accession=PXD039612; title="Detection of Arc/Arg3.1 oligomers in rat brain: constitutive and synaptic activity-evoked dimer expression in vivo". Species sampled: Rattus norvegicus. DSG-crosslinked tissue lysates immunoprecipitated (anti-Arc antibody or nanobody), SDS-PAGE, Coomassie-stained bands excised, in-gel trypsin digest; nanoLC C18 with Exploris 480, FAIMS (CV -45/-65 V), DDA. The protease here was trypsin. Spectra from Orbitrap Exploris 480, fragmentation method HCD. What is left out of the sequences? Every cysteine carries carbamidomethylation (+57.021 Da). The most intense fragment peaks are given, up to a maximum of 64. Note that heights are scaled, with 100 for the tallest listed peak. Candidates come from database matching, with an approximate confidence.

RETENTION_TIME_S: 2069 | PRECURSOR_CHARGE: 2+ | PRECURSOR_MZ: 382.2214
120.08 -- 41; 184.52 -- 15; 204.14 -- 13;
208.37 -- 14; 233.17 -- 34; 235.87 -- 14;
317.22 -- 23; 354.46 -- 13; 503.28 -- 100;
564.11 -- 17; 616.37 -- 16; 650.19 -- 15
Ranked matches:
1. FIGELGK 98%
Modifications: none
Calculated mass: 762.4276 Da
Matched intensity: 72%
Bonds covered: 4 of 6
Observed mass: 762.428 Da
Annotation:
120.08: imm(F)
204.14: y2
233.17: a2
317.22: y3
503.28: y5
616.37: y6